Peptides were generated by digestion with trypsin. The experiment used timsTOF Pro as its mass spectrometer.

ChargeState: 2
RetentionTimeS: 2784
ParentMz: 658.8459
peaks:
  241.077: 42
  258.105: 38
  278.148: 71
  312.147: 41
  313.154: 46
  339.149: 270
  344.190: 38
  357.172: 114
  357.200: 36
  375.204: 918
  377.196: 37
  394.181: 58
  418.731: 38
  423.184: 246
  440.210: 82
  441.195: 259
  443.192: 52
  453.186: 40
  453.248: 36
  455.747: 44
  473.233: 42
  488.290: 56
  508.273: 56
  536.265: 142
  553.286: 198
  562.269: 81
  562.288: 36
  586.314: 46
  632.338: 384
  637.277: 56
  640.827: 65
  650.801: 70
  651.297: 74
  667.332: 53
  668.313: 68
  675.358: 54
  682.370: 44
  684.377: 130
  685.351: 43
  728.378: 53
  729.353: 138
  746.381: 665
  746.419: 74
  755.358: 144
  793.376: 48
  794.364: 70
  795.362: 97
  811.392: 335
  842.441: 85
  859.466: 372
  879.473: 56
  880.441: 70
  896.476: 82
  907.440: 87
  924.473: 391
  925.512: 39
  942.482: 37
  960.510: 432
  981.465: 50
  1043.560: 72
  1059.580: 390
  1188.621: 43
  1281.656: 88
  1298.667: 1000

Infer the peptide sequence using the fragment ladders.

Precursor m/z 658.8459, charge 2+, neutral mass 1315.677 Da.

y ladder as read from the C-terminus, with water plus a proton (19.018) as the base:
y2 278.148: +259.130 = a gap (could be K + M, in either order)
y3 375.204: +97.056 = P
y4 488.290: +113.086 = L/I
y6 632.338: +144.048 = a gap (could be G + S, in either order)
y7 746.381: +114.043 = N
y8 859.466: +113.085 = L/I
y9 960.510: +101.044 = T
y10 1059.580: +99.070 = V
y11 1188.621: +129.041 = E
Gap between the last y ion and the whole peptide (MH+): 128.06 = Q

b series, read from the N-terminus, beginning at a proton (1.007):
b2 258.105: +257.098 = a gap (could be A + W, or C(+57.02) + P, or E + Q, in either order)
b3 357.172: +99.067 = V
b? 685.351: +328.179 = an open gap
b? 942.482: +257.131 = a gap (could be A + W, or E + K, or R + T, in either order)
Whole peptide (MH+, less water) minus the last b ion: 356.19 = an open gap

From these steps alone: QEVTLN(144.048 Da)LP(259.130 Da). Each L may be isoleucine.

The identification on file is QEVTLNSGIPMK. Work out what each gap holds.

The gap of 144.048 is SG, calculated 144.053.
The gap of 259.130 is MK, calculated 259.135.
Peptide mass: 1315.681 Da (calculated).

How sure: 0.99
Labelled peaks:
ion	m/z
y2	278.148
y3	375.204
y4	488.290
y6	632.338
y7	746.381
y8	859.466
y9	960.510
y10	1059.580
y11	1188.621
b2	258.105
b3	357.172
b6	685.351
b9	942.482
y7-H2O	728.378
y7-NH3	729.353
y8-NH3	842.441
b2-NH3	241.077
b4-H2O	440.210
b4-NH3	441.195
b5-H2O	553.286
b6-H2O	667.332
b6-NH3	668.313
b7-NH3	755.358
b8-H2O	811.392
b9-H2O	924.473